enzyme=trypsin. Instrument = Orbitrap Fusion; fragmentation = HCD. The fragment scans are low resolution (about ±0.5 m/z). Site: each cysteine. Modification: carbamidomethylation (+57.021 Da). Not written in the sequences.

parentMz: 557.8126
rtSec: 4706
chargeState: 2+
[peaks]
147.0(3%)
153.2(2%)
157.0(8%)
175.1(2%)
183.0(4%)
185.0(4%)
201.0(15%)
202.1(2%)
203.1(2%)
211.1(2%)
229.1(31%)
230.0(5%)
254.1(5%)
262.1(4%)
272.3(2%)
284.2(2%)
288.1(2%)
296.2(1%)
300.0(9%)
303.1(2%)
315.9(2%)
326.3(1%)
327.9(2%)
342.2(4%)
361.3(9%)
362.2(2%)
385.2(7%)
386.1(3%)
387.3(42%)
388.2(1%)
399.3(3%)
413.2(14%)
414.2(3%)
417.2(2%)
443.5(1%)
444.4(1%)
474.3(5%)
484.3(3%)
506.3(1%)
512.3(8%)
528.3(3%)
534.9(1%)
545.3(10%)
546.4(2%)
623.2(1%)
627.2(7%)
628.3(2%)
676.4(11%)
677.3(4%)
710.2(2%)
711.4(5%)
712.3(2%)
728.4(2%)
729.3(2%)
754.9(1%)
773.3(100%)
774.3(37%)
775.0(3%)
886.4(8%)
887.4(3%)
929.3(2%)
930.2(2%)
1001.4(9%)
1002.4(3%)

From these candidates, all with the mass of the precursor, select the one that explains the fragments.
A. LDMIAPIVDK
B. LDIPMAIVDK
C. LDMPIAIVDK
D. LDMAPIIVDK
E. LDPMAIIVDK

Option B. The counts of b and y ions that match are 8 for A, 13 for B, 9 for C, 9 for D and 10 for E.

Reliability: almost certain, 99%
Explained peaks:
ion	m/z
y1	147.0
y2	262.1
y3	361.3
y4	474.3
y5	545.3
y6	676.4
y7	773.3
y7^2	387.3
y8	886.4
y9	1001.4
b2	229.1
b3	342.2
y5-NH3	528.3
b2-H2O	211.1
a2	201.0
y3 13C	362.2
y5 13C	546.4
y6 13C	677.3
y7 13C	774.3
y8 13C	887.4
y9 13C	1002.4